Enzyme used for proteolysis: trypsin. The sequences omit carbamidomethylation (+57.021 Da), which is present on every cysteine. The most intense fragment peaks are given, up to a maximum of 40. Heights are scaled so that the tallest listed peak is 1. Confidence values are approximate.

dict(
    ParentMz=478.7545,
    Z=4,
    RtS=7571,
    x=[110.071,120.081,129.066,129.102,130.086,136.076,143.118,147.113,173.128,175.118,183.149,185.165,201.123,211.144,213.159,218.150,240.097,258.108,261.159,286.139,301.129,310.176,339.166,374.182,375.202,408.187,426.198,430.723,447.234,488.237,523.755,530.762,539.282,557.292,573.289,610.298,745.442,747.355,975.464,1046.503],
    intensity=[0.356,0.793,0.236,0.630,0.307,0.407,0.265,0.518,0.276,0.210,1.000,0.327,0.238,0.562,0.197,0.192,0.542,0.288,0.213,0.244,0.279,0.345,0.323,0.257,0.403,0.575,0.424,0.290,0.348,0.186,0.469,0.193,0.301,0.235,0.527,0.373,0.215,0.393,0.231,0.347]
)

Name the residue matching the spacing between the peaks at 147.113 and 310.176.
The two peaks differ by 163.063; this matches tyrosine (Y), residue mass 163.063.

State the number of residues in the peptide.
Residues: 16.

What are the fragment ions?
147.113 -> y1 +K; 310.176 -> y2 +Y; 447.234 -> y3 +H; 610.298 -> y4 +Y; 747.355 -> y5 +H; 374.182 -> y5(2+); 430.723 -> y6(2+) +I; 975.464 -> y7 +D; 488.237 -> y7(2+); 1046.503 -> y8 +A; 523.755 -> y8(2+); 573.289 -> y9(2+) +V; 258.108 -> b2 +EQ; 557.292 -> b5 +VSL; 129.102 -> y1-18; 130.086 -> y1-17; 240.097 -> b2-18; 339.166 -> b3-18; 426.198 -> b4-18; 539.282 -> b5-18; 173.128 -> SL-28 internal; 183.149 -> LP-28 internal; 185.165 -> IV-28 internal; 201.123 -> SL internal; 211.144 -> LP internal; 213.159 -> IV internal; 286.139 -> VAD internal; 301.129 -> HY internal; 110.071 -> Imm-H; 136.076 -> Imm-Y

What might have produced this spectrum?
EQVSLPIVADIHYHYK
Confidence: 99%
Runners-up: nothing close

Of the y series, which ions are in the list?
y1, y2, y3, y4, y5, y6, y7, y8 and y9.